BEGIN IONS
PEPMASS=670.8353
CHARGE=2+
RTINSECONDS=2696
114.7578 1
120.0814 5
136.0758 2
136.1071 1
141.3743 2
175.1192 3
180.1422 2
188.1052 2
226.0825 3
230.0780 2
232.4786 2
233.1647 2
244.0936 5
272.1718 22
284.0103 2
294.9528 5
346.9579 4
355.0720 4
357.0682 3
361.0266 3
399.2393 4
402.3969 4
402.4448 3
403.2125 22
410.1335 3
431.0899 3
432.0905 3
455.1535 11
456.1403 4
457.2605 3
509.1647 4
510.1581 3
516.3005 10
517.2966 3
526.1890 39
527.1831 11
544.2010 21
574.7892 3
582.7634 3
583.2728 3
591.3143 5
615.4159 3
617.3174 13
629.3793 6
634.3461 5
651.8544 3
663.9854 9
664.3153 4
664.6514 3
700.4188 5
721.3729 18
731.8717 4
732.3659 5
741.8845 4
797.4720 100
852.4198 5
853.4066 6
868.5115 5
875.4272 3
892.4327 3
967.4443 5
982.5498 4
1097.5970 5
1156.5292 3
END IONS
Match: ENDNAPALLMPR
Match probability: 99%
Calculated monoisotopic mass: 1339.6554 Da; Precursor mass error: +0.5 ppm; Intensity explained: 58%; Species: Homo sapiens; Measured neutral mass: 1339.656 Da
Ion assignments:
* 175.1192 = y1
* 226.0825 = b2-18
* 230.0780 = internal-ND
* 244.0936 = b2
* 272.1718 = y2
* 399.2393 = y7^2
* 403.2125 = y3
* 455.1535 = b4-18
* 456.1403 = b4-17
* 516.3005 = y4
* 526.1890 = b5-18
* 544.2010 = b5
* 629.3793 = y5
* 700.4188 = y6
* 797.4720 = y7
* 868.5115 = y8
* 982.5498 = y9

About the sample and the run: Sample from Homo sapiens. Fragmentation type: HCD.